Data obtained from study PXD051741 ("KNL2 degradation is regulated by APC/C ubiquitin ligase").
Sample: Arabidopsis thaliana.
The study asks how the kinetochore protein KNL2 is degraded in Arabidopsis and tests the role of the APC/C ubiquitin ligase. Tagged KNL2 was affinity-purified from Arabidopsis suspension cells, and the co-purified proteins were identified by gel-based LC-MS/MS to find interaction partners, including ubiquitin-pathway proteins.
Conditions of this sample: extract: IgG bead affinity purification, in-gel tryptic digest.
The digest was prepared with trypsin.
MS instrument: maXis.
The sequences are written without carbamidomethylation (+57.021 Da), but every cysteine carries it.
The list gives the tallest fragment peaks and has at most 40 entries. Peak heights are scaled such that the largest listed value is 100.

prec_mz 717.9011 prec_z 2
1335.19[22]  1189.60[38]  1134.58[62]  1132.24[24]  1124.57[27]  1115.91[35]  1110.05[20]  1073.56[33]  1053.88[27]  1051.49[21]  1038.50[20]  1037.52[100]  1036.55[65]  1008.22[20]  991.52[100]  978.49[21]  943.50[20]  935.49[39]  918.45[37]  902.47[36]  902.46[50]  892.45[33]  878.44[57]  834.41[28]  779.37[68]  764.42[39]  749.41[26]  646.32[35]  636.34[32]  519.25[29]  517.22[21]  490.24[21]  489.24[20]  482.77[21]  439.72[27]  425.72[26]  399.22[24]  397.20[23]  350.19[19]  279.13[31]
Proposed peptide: LTAITWINEFVK, 90%
Molecular formula: C69H107N15O18
Bonds covered: 4 of 11
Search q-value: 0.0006
Assigned peaks: 636.34 -> y5; 749.41 -> y6; 935.49 -> y7; 1036.55 -> y8